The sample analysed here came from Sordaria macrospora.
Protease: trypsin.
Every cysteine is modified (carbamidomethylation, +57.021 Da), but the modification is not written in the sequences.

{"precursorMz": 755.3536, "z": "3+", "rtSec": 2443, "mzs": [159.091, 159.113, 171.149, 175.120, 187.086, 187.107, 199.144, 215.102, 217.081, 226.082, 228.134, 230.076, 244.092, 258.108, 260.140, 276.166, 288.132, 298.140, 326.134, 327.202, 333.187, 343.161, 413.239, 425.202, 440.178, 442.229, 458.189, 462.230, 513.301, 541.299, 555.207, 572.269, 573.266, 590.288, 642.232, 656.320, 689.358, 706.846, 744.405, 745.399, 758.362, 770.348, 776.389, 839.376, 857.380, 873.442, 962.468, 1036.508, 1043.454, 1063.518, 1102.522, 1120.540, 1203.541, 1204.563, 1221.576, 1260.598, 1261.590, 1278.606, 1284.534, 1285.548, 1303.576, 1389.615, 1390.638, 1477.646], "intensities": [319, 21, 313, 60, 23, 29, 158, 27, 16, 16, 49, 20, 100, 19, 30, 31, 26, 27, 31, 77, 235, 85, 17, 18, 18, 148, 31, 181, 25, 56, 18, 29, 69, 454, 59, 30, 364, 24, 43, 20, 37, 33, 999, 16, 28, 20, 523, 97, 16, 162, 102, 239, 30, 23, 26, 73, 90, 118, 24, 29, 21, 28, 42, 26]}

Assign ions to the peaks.
y1 +R: 175.120
y2 +T: 276.166
y3 +G: 333.187
y4 +E: 462.230
y5 +Q: 590.288
y6 +V: 689.358
y7 +S: 776.389
y8 +W: 962.468
y9 +T: 1063.518
y10 +G: 1120.540
y11 +T: 1221.576
y12 +G: 1278.606
b2 +VV: 199.144
b3 +Q: 327.202
b4 +D: 442.229
b5 +V: 541.299
b6 +D: 656.320
b10: 1043.454
y5-NH3: 573.266
y10-H2O: 1102.522
y11-NH3: 1204.563
y12-H2O: 1260.598
y12-NH3: 1261.590
y14-NH3: 1477.646
b4-NH3: 425.202
b13-NH3: 1285.548
a2: 171.149
a5: 513.301
int. SV-CO: 159.113
int. SV: 187.107
int. DV: 215.102
int. SE: 217.081
int. VQ: 228.134
int. DN: 230.076
int. QD: 244.092
int. QE: 258.108
int. TW-CO: 260.140
int. TW: 288.132
int. VQD: 343.161
int. QDVD: 458.189
imm. W: 159.091

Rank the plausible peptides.
VVQDVDNSEGTGTWSVQEGTR (confidence 0.99)

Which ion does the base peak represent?
Ion y7 is the peak at m/z 776.389: the last 7 residues (SVQEGTR), charge 1+.

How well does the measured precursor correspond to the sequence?
Error in ppm: +1.6 (calculated m/z 755.3524).